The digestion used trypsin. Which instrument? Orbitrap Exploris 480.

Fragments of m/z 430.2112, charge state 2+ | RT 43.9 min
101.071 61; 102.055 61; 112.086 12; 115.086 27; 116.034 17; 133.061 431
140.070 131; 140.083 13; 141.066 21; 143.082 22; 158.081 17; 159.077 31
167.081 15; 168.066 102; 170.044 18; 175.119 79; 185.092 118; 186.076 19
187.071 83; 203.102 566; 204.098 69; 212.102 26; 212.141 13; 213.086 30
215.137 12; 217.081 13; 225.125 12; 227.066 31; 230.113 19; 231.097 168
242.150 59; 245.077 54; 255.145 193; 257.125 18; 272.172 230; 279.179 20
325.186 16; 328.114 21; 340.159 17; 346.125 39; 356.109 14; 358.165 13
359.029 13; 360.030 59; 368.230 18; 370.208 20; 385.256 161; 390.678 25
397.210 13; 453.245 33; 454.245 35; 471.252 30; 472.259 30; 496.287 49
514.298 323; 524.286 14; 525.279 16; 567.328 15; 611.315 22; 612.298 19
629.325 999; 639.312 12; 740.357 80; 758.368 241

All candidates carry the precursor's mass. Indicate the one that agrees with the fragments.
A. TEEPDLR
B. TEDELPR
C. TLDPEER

Option B.

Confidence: firm, 99%
Fragment assignments: 102.055 (imm E), 112.086 (imm R-NH3), 175.119 (y1), 203.102 (a2), 213.086 (b2-H2O), 217.081 (int(ED-CO)), 227.066 (int(ED-H2O)), 231.097 (b2), 245.077 (int(ED)), 255.145 (y2-NH3), 272.172 (y2), 328.114 (b3-H2O), 346.125 (b3), 368.230 (y3-NH3), 385.256 (y3), 496.287 (y4-H2O), 514.298 (y4), 611.315 (y5-H2O), 612.298 (y5-NH3), 629.325 (y5), 740.357 (y6-H2O), 758.368 (y6)